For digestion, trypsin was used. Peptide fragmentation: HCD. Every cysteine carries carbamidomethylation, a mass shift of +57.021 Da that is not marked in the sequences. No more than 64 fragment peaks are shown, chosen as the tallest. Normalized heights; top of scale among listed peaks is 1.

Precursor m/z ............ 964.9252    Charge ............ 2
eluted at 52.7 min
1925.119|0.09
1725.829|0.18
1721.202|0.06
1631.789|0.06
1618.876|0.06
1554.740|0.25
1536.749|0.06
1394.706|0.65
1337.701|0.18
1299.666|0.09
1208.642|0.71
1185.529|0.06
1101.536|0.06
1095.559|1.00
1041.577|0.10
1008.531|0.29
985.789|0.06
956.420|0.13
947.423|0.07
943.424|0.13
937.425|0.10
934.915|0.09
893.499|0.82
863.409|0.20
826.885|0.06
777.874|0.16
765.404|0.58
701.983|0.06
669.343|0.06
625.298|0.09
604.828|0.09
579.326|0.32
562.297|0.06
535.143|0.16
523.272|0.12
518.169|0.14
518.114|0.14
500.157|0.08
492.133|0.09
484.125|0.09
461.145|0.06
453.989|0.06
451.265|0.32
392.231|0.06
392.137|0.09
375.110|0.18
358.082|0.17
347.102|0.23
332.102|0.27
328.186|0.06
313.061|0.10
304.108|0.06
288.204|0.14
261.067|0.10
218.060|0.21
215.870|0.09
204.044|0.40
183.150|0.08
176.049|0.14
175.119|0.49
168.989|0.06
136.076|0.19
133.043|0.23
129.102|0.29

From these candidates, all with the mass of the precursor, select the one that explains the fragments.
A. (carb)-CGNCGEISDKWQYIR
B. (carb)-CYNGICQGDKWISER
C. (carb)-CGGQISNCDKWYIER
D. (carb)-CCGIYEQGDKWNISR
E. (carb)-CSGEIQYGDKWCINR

A, namely (carb)-CGNCGEISDKWQYIR. The counts of b and y ions that match are 21 for A, 4 for B, 5 for C, 4 for D and 4 for E.

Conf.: 99%
Peak assignments: 133.043 is immonium C(cam) | 136.076 is immonium Y | 175.119 is y1 | 176.049 is a1 | 204.044 is b1 | 218.060 is internal CG | 261.067 is b2 | 288.204 is y2 | 332.102 is internal GNC | 347.102 is internal CGE | 358.082 is b3-NH3 | 375.110 is b3 | 451.265 is y3 | 461.145 is internal NCGE | 518.114 is b4-NH3 | 535.143 is b4 | 562.297 is y4-NH3 | 579.326 is y4 | 604.828 is y9++ | 669.343 is y10++ | 765.404 is y5 | 777.874 is y12++ | 863.409 is y14++ | 893.499 is y6 | 956.420 is parent-NH3++ | 1008.531 is y7 | 1095.559 is y8 | 1208.642 is y9 | 1337.701 is y10 | 1394.706 is y11 | 1536.749 is y12-H2O | 1554.740 is y12 | 1725.829 is y14